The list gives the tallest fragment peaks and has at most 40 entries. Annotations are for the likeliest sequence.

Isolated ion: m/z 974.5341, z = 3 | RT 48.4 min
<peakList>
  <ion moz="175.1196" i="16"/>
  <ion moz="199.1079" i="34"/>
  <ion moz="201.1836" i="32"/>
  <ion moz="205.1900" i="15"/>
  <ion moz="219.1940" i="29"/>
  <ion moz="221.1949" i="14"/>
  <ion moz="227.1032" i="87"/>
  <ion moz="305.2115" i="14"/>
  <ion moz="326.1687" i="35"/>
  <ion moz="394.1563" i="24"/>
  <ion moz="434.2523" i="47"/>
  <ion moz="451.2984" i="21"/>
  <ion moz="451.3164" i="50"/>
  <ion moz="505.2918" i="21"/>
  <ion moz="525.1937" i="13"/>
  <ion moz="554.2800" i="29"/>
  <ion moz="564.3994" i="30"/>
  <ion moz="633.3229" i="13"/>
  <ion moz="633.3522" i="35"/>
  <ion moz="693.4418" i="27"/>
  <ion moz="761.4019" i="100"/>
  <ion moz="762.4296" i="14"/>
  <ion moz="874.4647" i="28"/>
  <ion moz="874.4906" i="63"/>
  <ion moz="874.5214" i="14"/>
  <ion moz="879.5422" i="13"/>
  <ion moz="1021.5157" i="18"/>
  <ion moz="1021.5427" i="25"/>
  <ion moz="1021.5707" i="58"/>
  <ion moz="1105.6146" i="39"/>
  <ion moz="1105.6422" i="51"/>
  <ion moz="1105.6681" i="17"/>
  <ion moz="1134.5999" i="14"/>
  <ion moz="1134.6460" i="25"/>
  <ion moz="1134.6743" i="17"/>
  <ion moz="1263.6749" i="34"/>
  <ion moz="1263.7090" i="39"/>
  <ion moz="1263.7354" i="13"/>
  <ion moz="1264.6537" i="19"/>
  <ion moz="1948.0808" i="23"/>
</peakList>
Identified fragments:
451.32 → y1
564.40 → y2
693.44 → y3
879.54 → y5
1105.64 → y7
434.25 → b1
505.29 → b2
633.35 → b3
761.40 → b4
874.49 → b5
1021.57 → b6
1134.65 → b7
1263.67 → b8
199.11 → internal EP-CO
227.10 → internal EP
326.17 → internal PEV
554.28 → internal PEVLD
305.21 → intact tag
Best match: [iTRAQ8plex]-EAQQLFLEPEVLDPESVELK[iTRAQ8plex]
How sure: 99%
Also possible: none close
Modified residues: an iTRAQ 8-plex tag on the N-terminus and an iTRAQ 8-plex tag on K20 | Elemental formula: C118[13C]14H213N29[15N]2O42 | Precursor mass error: -3.1 ppm | Share of listed intensity explained: 62% | Bond coverage: 13 of 19 | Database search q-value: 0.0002 | Species: Felis catus | Precursor neutral mass: 2920.580 Da

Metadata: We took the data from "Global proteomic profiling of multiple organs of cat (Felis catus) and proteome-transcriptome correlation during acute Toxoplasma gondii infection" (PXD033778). Sample species: Felis catus. Sample details: time: 7 days post-infection. The proteins had been digested by trypsin. Mass spectrometer used: TripleTOF 5600.